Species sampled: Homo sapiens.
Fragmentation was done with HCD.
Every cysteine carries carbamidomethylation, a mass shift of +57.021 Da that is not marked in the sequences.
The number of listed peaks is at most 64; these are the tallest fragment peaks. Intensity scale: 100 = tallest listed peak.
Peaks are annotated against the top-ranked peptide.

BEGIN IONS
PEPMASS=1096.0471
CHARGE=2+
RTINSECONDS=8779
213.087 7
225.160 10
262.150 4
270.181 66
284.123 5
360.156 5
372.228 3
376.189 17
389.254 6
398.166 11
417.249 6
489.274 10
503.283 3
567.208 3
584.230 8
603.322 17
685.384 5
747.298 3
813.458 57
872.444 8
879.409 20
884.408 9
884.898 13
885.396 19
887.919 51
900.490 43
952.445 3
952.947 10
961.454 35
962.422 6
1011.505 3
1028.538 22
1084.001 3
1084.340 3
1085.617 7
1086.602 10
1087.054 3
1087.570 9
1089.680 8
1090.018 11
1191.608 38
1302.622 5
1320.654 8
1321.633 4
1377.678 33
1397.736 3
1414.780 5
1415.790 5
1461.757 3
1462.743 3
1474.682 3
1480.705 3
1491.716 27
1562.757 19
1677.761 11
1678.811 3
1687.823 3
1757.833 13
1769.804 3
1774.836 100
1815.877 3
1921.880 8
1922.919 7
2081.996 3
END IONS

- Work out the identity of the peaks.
  y(16) = 1774.84 | b(3) = 270.18 | y(7) = 813.46 | y(16)++ = 887.92 | y(8) = 900.49 | y(10) = 1191.61 | y(17)++ = 961.45 | y(12) = 1377.68 | y(13) = 1491.72 | y(9) = 1028.54 | y(16)-NH3++ = 879.41 | y(14) = 1562.76 | y(3) = 376.19 | y(5) = 603.32 | internal-PDAN = 398.17 | y(15) = 1677.76 | y(17)-NH3++ = 952.95 | y(4) = 489.27 | y(11) = 1320.65 | y(17) = 1921.88 | internal-PDANGE = 584.23 | internal-PD = 213.09 | b(4) = 417.25 | a(4) = 389.25 | y(11)-H2O = 1302.62 | internal-FPD = 360.16 | internal-PDA = 284.12 | y(2) = 262.15 | y(9)-NH3 = 1011.51 | y(17)-H2O++ = 952.45 | y(13)-NH3 = 1474.68 | b(17) = 1815.88

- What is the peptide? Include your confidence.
  GLVFPDANGEYQSPINLNSR
How sure: 99%